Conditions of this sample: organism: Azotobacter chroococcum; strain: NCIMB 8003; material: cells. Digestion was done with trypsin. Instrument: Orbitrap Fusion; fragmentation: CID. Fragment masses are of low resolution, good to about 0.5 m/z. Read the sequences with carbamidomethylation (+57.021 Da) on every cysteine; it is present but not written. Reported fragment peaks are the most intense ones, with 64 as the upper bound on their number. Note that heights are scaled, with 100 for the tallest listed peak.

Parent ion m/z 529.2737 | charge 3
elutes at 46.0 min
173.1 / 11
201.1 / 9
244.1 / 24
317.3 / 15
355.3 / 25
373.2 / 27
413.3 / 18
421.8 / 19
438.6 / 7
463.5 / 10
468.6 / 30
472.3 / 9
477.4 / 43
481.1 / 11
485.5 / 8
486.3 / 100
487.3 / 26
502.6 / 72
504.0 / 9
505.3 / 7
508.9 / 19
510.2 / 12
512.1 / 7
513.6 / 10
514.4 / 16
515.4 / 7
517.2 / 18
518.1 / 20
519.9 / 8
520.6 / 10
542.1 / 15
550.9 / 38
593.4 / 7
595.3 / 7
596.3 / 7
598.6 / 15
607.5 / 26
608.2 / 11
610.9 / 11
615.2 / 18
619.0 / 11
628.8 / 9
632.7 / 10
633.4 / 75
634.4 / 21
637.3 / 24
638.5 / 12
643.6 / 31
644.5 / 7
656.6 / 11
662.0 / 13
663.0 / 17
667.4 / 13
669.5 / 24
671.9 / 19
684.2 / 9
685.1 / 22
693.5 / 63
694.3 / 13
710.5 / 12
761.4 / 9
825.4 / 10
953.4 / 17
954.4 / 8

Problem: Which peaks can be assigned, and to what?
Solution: y(2) at 244.1, y(3) at 373.2, y(4) at 486.3, y(5) at 633.4, y(5)++ at 317.3, y(6) at 761.4, y(7)++ at 438.6, y(12)++ at 693.5, b(2) at 201.1, b(6) at 595.3, b(7) at 710.5, b(8) at 825.4, b(8)++ at 413.3, b(9) at 953.4, b(9)++ at 477.4, b(10)++ at 550.9, b(11)++ at 607.5, b(12)++ at 671.9, b(12)-H2O++ at 663.0, a(2) at 173.1, y(4) M+1 at 487.3, y(5) M+1 at 634.4, b(9) M+1 at 954.4

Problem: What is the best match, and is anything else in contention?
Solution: SIGHSIDDQFIEPK
Certainty: very high

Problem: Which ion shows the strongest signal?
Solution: The peak at m/z 486.3 comes from y(4), that is, the last 4 residues (IEPK), charge 1+.